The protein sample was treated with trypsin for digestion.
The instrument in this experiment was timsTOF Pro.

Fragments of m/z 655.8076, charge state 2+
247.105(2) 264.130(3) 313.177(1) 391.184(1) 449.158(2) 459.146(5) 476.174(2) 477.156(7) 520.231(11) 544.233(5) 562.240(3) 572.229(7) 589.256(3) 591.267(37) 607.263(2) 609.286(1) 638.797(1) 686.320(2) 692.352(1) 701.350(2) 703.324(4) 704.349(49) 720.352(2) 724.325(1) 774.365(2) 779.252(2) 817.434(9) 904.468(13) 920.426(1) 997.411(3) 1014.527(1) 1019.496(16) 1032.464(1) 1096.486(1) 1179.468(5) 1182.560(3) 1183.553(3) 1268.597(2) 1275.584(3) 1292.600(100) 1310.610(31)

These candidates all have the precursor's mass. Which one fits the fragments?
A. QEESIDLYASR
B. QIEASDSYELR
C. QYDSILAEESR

C. The b and y ion matches total 1 for A, 1 for B and 10 for C.

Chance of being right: 99%
Fragment matches:
264.130  a(2)
391.184  y(3)
476.174  b(4)-H2O
477.156  b(4)-NH3
520.231  y(4)
589.256  b(5)-H2O
591.267  y(5)
607.263  b(5)
692.352  a(6)
703.324  b(6)-NH3
704.349  y(6)
720.352  b(6)
774.365  b(7)-NH3
817.434  y(7)
904.468  y(8)
920.426  b(8)
1019.496  y(9)
1182.560  y(10)
1183.553  y(10) isotope
1310.610  precursor